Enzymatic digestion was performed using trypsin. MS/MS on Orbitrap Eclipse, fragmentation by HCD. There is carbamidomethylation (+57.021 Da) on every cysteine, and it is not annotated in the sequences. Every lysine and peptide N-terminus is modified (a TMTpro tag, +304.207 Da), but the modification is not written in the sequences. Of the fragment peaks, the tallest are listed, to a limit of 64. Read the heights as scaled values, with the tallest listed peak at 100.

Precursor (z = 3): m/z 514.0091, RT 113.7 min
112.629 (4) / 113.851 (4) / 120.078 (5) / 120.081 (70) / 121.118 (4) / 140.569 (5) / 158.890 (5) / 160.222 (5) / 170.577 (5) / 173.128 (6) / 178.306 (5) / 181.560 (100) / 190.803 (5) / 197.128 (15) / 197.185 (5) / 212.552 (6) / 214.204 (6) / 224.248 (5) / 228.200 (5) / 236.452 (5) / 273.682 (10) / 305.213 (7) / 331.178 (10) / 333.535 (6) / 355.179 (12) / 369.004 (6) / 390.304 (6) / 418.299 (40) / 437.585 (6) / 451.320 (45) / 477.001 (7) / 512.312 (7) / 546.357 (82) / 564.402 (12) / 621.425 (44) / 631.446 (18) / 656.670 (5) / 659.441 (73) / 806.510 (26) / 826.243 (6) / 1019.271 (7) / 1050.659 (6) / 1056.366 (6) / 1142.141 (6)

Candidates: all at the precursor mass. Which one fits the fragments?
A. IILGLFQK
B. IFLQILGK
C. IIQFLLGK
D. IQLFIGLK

Pick D, IQLFIGLK. b and y ion matches: 2 for A, 4 for B, 5 for C and 7 for D.

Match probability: 0.99
Ion assignments:
120.081 imm F
305.213 whole tag
390.304 a1+
418.299 b1+
451.320 y1+
546.357 b2+
564.402 y2+
621.425 y3+
631.446 a3+
659.441 b3+
806.510 b4+